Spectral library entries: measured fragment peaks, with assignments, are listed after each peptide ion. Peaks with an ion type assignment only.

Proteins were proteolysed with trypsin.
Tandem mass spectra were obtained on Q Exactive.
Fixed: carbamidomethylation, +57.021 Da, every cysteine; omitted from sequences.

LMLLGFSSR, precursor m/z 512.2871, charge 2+
```
[86.097,100%] = immonium L/I
[104.053,5%] = immonium M
[120.081,35%] = immonium F
[143.118,5%] = internal LG-CO
[171.113,4%] = internal LG
[175.119,9%] = y1
[217.137,45%] = a2
[245.132,38%] = b2
[284.197,4%] = internal LLG
[332.157,5%] = y3-NH3
[349.184,2%] = y3
[358.216,8%] = b3
[496.252,5%] = y4
[536.246,3%] = y5-NH3
[553.273,69%] = y5
[649.332,2%] = y6-NH3
[666.357,59%] = y6
[761.428,3%] = y7-H2O
[779.442,69%] = y7
[910.478,13%] = y8
```
Match probability: 0.99

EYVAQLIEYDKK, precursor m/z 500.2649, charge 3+
```
[129.102,52%] = y1-H2O
[130.087,10%] = y1-NH3
[136.076,100%] = immonium Y
[143.118,9%] = internal VA-CO
[147.113,18%] = y1
[171.113,9%] = internal VA
[199.181,8%] = internal LI-CO
[200.103,48%] = internal AQ
[215.139,6%] = internal IE-CO
[227.176,5%] = internal LI
[242.150,5%] = internal QL
[243.134,11%] = internal IE
[257.197,6%] = y2-H2O
[265.118,28%] = a2
[275.103,12%] = b2-H2O
[275.208,44%] = y2
[293.113,9%] = b2
[299.172,16%] = internal VAQ
[313.187,17%] = internal AQL
[356.220,5%] = internal LIE
[374.171,23%] = b3-H2O
[390.130,5%] = internal EYD-H2O
[390.235,13%] = y3
[407.193,6%] = internal YDK
[408.141,6%] = internal EYD
[412.256,5%] = internal VAQL
[445.209,7%] = b4-H2O
[521.226,5%] = internal IEYD
[536.237,5%] = internal EYDK
[553.299,42%] = y4
[664.330,25%] = y5-H2O
[682.341,69%] = y5
[795.424,80%] = y6
[890.500,4%] = y7-H2O
[908.509,66%] = y7
[1019.543,30%] = y8-NH3
[1107.607,5%] = y9
```
Match probability: 0.99

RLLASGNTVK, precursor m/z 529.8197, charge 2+
```
[74.059,15%] = immonium T
[84.081,43%] = immonium K-NH3
[86.097,28%] = immonium L/I
[87.056,6%] = immonium N
[101.108,2%] = immonium K
[112.087,4%] = immonium R-NH3
[129.102,43%] = y1-H2O
[130.086,33%] = y1-NH3
[147.113,44%] = y1
[173.128,2%] = internal TV-CO
[201.123,2%] = internal TV
[246.181,9%] = y2
[271.176,12%] = b5++
[347.229,3%] = y3
[383.277,8%] = b3
[454.314,12%] = b4
[541.346,10%] = b5
[598.368,24%] = b6
[684.419,4%] = a7
[695.385,4%] = b7-NH3
[712.410,77%] = b7
[785.463,63%] = a8
[795.449,63%] = b8-H2O
[813.458,100%] = b8
[884.531,59%] = a9
[912.527,26%] = b9
```
Match probability: 0.99

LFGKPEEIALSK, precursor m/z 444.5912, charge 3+
```
[120.081,36%] = immonium F
[129.103,75%] = y1-H2O
[130.086,7%] = y1-NH3
[147.113,11%] = y1
[185.129,1%] = internal IA
[186.124,25%] = internal GK
[199.108,4%] = internal PE-CO
[216.134,4%] = y2-H2O
[227.103,7%] = internal PE
[233.165,15%] = a2
[234.145,12%] = y2
[333.193,2%] = internal FGK
[347.229,5%] = y3
[356.145,18%] = internal PEE
[418.266,12%] = y4
[469.229,9%] = internal PEEI
[507.794,2%] = y9++
[531.351,4%] = y5
[540.267,19%] = internal PEEIA
[653.351,8%] = internal PEEIAL
[660.394,10%] = y6
[789.439,8%] = y7
[801.414,4%] = b7
[868.478,5%] = y8-H2O
[886.488,100%] = y8
[985.541,3%] = b9
[1218.674,6%] = y11
```
Match probability: 0.99

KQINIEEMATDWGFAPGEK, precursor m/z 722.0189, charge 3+
```
[155.081,9%] = internal PG
[159.092,32%] = immonium W
[200.140,2%] = internal IN-CO
[228.134,4%] = internal IN
[240.135,4%] = b2-NH3
[258.144,3%] = y2-H2O
[276.155,3%] = y2
[284.124,12%] = internal PGE
[333.177,6%] = y3
[355.162,3%] = internal APGE
[370.245,4%] = b3
[412.219,4%] = y4-H2O
[430.230,100%] = y4
[483.256,4%] = y5-H2O
[501.268,24%] = y5
[597.371,16%] = b5
[648.339,13%] = y6
[705.356,56%] = y7
[726.415,8%] = b6
[855.458,44%] = b7
[891.433,24%] = y8
[954.446,4%] = y17++
[986.498,18%] = b8
[1006.461,9%] = y9
[1057.526,5%] = b9
[1107.510,11%] = y10
[1273.604,15%] = b11
[1309.578,4%] = y12
```
Match probability: 0.99